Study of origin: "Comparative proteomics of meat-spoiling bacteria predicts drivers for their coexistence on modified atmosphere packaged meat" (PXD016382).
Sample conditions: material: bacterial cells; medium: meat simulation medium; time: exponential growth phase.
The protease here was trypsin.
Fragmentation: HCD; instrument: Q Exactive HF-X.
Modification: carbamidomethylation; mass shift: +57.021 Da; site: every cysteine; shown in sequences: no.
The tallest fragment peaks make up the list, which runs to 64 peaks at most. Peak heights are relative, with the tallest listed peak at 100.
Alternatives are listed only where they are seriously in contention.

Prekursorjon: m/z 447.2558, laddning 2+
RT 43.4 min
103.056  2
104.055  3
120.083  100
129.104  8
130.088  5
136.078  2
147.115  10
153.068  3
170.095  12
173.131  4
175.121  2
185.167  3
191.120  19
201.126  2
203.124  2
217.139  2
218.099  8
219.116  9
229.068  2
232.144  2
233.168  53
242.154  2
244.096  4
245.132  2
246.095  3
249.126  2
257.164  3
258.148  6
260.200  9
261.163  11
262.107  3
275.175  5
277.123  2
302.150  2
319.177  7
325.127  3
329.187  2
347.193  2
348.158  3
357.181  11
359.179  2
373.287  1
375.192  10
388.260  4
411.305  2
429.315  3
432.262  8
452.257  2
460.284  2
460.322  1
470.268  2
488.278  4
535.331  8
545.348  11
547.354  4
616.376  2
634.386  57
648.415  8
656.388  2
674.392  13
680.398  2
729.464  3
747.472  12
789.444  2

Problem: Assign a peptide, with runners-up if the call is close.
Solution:
#1 NMLFIQK - 99%

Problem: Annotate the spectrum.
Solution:
* 104.055 = imm M
* 120.083 = imm F
* 129.104 = y1-H2O+
* 130.088 = y1-NH3+
* 147.115 = y1+
* 218.099 = a2+
* 229.068 = b2-NH3+
* 246.095 = b2+
* 257.164 = y2-H2O+
* 258.148 = y2-NH3+
* 275.175 = y2+
* 359.179 = b3+
* 388.260 = y3+
* 535.331 = y4+
* 648.415 = y5+
Looks chimeric with: FLSSSLIK (2+), giving y2+ 260.200, b2+ 261.163, y3+ 373.287, y4+ 460.322, y5+ 547.354, y6+ 634.386, y7+ 747.472